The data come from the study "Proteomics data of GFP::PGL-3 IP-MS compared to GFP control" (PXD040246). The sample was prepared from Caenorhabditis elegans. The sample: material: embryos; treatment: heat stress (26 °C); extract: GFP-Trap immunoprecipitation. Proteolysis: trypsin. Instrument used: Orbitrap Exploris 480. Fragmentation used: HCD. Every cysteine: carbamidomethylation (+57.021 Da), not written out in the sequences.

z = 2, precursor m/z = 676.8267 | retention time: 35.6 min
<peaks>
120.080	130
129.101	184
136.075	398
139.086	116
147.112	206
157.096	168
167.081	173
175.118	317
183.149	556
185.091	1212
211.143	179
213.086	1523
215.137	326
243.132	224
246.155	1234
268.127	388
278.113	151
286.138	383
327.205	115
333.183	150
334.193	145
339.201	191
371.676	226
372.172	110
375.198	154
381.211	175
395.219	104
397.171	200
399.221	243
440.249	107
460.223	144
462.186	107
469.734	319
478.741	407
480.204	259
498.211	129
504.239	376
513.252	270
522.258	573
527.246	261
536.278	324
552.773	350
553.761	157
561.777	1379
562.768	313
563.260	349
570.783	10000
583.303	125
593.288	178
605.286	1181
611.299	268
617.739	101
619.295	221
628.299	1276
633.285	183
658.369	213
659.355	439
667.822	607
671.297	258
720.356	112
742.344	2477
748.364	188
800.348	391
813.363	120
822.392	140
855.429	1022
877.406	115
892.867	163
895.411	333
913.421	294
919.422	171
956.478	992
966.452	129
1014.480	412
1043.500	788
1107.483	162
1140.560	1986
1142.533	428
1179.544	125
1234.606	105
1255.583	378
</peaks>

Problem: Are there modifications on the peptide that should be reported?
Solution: No modifications to list.

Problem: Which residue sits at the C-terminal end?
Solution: R (arginine).

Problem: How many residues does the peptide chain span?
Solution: 12 amino acid residues.

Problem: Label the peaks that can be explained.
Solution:
175.118,y1 +R
246.155,y2 +A
375.198,y3 +E
504.239,y4 +E
605.286,y5 +T
742.344,y6 +H
371.676,y6^2
855.429,y7 +L
956.478,y8 +T
478.741,y8^2
1043.500,y9 +S
522.258,y9^2
1140.560,y10 +P
570.783,y10^2
1255.583,y11 +D
628.299,y11^2
213.086,b2 +PD
397.171,b4 +PS
611.299,b6 +TL
748.364,b7 +H
1107.483,b10 +TEE
469.734,y8-18^2
513.252,y9-18^2
561.777,y10-18^2
619.295,y11-18^2
480.204,b5-18
593.288,b6-18
185.091,a2
583.303,a6
667.822,p-18^2
215.137,int. TL
268.127,int. PST-18
286.138,int. PST
399.221,int. PSTL
536.278,int. PSTLH

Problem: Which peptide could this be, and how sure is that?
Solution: PDPSTLHTEEAR
Probability correct: 99%

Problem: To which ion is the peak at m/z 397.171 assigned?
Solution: m/z 397.171, ion b4, the first 4 residues (PDPS), charge 1+.

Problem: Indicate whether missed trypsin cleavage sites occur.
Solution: No.